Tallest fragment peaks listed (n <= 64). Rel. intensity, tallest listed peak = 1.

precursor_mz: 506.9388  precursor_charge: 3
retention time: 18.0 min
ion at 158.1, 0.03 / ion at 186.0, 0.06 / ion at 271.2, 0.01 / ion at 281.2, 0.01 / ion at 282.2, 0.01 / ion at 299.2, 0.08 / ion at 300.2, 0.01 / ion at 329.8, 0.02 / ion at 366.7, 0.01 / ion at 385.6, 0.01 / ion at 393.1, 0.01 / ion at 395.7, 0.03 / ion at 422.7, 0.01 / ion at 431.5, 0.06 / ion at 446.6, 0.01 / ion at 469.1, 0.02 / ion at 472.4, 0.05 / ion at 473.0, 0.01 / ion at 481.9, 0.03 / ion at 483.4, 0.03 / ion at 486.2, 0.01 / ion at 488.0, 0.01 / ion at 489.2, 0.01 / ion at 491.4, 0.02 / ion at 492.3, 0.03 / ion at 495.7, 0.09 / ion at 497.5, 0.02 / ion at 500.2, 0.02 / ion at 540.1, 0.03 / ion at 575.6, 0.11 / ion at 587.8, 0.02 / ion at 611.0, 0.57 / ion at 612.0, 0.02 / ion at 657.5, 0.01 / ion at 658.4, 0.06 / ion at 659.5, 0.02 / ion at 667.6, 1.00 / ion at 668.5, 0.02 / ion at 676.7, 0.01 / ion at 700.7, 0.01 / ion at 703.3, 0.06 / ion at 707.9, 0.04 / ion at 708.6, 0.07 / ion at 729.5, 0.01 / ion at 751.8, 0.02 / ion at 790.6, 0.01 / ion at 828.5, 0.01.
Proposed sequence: NALAAIHVAPNDANK
Certainty: 99%
Modifications: none
Calculated monoisotopic mass: 1517.7950 Da
Mass error: -0.3 ppm
Backbone bonds with an ion: 7 of 14
Stretches of unproven order: N1-A2, H7-V8, P10-K15
Annotated peaks:
mz,ion
667.6,y13++
611.0,y12++
575.6,y11++
299.2,b3+
186.0,b2+
431.5,b9++
158.1,a2+
395.7,b8++
540.1,y10++
483.4,y9++
329.8,y6++

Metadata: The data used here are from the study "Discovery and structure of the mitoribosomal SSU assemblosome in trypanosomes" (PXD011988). The sample analysed here came from Trypanosoma brucei brucei TREU927. Experimental condition: strain: TREU927; material: affinity-purified mitoribosomal small subunit assembly intermediate. Protease used: trypsin. Spectrometer: LTQ Orbitrap Elite. The fragment scans are low resolution (about ±0.5 m/z).